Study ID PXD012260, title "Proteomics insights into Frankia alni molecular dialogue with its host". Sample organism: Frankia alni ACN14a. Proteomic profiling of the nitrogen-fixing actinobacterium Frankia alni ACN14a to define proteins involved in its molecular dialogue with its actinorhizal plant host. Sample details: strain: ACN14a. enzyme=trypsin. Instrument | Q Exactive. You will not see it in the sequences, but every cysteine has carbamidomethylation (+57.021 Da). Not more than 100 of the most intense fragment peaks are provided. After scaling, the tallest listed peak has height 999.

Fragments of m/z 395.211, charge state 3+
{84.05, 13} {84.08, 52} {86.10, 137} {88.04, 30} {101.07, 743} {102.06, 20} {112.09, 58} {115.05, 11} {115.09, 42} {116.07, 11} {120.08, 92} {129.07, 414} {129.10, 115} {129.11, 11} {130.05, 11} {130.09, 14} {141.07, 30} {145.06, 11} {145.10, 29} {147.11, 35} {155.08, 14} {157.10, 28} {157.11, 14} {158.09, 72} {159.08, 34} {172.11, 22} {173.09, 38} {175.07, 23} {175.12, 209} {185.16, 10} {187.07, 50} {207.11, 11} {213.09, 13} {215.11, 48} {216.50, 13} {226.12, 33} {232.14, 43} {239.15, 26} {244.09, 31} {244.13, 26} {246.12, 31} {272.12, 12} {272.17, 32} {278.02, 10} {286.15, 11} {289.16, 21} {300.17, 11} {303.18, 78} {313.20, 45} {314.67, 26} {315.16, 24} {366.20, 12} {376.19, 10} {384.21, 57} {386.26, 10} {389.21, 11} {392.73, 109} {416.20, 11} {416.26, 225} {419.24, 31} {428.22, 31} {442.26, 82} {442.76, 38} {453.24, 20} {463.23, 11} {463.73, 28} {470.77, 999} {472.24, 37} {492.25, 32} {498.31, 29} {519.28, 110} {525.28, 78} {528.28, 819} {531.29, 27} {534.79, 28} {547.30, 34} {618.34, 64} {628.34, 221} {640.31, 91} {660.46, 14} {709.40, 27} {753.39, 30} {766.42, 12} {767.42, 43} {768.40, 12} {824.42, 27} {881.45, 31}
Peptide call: GADGVRPDLAGR
Posterior probability: 99%
Next best: -
Modified residues: none
Formula: C48H82N18O17
Matched intensity: 78%
Bonds covered: 10 of 11
Source protein: Coenzyme A biosynthesis bifunctional protein CoaBC (coaBC, Q0RF86)
Protein positions: 197-208
Precursor neutral mass: 1182.611 Da
Stretches of unproven order: G1-A2
Ions assigned: 470.77 (y9++), 528.28 (y10++), 101.07 (a2+), 129.07 (b2+), 416.26 (y4+), 628.34 (y6+), 175.12 (y1+), 86.10 (L/I immonium), 129.10 (internal GV-CO), 519.28 (y10-H2O++), 392.73 (y7++), 442.26 (y8++), 303.18 (y3+), 158.09 (y1-NH3+), 112.09 (R-NH3 immonium), 384.21 (y7-NH3++), 187.07 (internal AD), 215.11 (y2-NH3+), 313.20 (internal GVR), 767.42 (y7-NH3+), 232.14 (y2+), 159.08 (internal AD-CO), 881.45 (b9+), 244.09 (b3+), 428.22 (internal DGVR), 88.04 (D immonium), 157.10 (internal GV), 531.29 (y5+), 314.67 (y6++), 157.11 (y1-H2O+), 213.09 (internal PD), 272.12 (internal DGV), 286.15 (y3-NH3+), 129.11 (R immonium), 389.21 (precursor-H2O+++)